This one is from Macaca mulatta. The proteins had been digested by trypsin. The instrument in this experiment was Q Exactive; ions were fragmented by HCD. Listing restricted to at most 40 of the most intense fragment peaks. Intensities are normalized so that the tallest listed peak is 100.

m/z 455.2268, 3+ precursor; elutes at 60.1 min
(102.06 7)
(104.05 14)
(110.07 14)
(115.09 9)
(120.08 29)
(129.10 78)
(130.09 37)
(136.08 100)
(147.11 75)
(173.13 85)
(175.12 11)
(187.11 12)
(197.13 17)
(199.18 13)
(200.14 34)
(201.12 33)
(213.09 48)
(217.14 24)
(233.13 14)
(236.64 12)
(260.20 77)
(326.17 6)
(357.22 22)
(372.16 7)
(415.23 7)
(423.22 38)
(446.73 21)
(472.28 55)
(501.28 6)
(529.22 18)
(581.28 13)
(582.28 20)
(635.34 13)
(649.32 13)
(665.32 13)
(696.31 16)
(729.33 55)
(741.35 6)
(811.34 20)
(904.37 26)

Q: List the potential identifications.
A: SLRPC(cam)DYPDIK
Match confidence: 99%

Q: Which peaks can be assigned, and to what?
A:
136.08  immonium Y
173.13  a2
129.10  y1-H2O
260.20  y2
147.11  y1
472.28  y4
729.33  b6
213.09  internal PD
130.09  y1-NH3
201.12  b2
357.22  b3
582.28  y9++
529.22  internal RPC(cam)D
635.34  y5
236.64  y4++
326.17  internal PDI

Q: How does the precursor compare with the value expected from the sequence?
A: Computed m/z 455.2273, giving -1.2 ppm error.

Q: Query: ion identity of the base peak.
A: The signal at m/z 136.08 corresponds to immonium Y, namely the immonium ion of tyrosine.

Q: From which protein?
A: Complement factor H (CFH, H9H3P6), residues 321 to 331 (shared; other genes: 1).